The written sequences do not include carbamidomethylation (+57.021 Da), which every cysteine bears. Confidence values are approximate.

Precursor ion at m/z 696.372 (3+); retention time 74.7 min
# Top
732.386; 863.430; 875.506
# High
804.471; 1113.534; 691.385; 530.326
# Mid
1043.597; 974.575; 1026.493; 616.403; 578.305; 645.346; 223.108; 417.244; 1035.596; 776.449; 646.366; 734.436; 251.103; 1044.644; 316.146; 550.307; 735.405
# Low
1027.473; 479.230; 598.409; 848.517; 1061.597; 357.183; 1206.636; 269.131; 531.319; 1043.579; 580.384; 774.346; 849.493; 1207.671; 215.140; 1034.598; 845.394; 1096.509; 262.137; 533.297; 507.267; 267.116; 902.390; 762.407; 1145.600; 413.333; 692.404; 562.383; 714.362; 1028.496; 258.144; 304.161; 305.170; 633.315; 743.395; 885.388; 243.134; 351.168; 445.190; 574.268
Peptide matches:
  AGVNHVILAVSYMSDLLER 0.99
Theoretical neutral mass: 2086.0881 Da; Bonds covered: 13 of 18; Protein's organism: Oncorhynchus mykiss; Stretches of unproven order: A1-H5, E18-R19
Assigned peaks: 215.140 int(LE-CO); 223.108 int(SY-CO); 243.134 int(LE); 251.103 int(SY); 258.144 int(AVS); 304.161 y2; 417.244 y3; 479.230 b5; 530.326 y4; 531.319 b11²⁺; 550.307 a6; 578.305 b6; 633.315 y11-H2O²⁺; 645.346 y5; 691.385 b7; 732.386 y6; 804.471 b8; 863.430 y7; 875.506 b9; 974.575 b10; 1026.493 y8; 1043.597 b11-H2O; 1061.597 b11; 1096.509 y9-NH3; 1113.534 y9

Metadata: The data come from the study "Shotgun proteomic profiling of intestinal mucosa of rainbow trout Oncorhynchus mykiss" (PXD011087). Sample origin: Oncorhynchus mykiss. The sample: material: posterior intestinal mucosa; treatment: Yersinia ruckeri biotype 2 (A7959-11) bath exposure; time: 3 days post exposure; extract: FASP tryptic digest. Proteins were digested with trypsin. What were the spectra measured on? TripleTOF 5600.